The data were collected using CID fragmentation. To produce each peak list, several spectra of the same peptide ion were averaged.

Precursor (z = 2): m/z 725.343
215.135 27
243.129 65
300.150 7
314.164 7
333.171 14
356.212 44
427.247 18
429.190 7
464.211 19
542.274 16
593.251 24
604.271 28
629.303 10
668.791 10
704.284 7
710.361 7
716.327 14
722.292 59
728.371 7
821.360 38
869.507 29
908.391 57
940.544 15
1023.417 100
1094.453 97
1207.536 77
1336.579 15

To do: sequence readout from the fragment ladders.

The precursor at m/z 725.343 with charge 2+ has a neutral mass of 1448.671 Da.

Take water plus a proton (19.018) as the start and read the y series from the C-terminus:
y? 333.171: +314.153 = maybe Q + W; order not shown
y? 464.211: +131.040 = M
y? 593.251: +129.040 = E
y? 722.292: +129.041 = E
y? 821.360: +99.068 = V
y? 908.391: +87.031 = S
y? 1023.417: +115.026 = D
y? 1094.453: +71.036 = A
y? 1207.536: +113.083 = L/I
y? 1336.579: +129.043 = E
What remains between the final y ion and the whole peptide (MH+)? 113.10 = L/I

Reading from the N-terminal end, the b series starts at a proton (1.007):
b2 243.129: +242.122 = maybe E + L/I, or K + N; order not shown
b3 356.212: +113.083 = L/I
b4 427.247: +71.035 = A
b5 542.274: +115.027 = D
b6 629.303: +87.029 = S
b7 728.371: +99.068 = V

Reading, N- to C-terminus: LELADSVEEM[gap 314.153] (unresolved stretches are given as masses). L = Leu or Ile.

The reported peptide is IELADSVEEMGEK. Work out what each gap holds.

Gap 314.153 -> GEK (314.159)
Peptide mass: 1448.670 Da (calculated).

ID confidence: near certain
Peak labels:
a2	215.14
b2	243.13
LAD internal	300.15
ELA internal	314.16
y3	333.17
b3	356.21
b4	427.25
ELAD internal	429.19
y4	464.21
b5	542.27
y5	593.25
y11^2+	604.27
b6	629.30
y12^2+	668.79
y6-H2O	704.28
b7-H2O	710.36
precursor-H2O^2+	716.33
y6	722.29
b7	728.37
y7	821.36
y8	908.39
y9	1023.42
y10	1094.45
y11	1207.54
y12	1336.58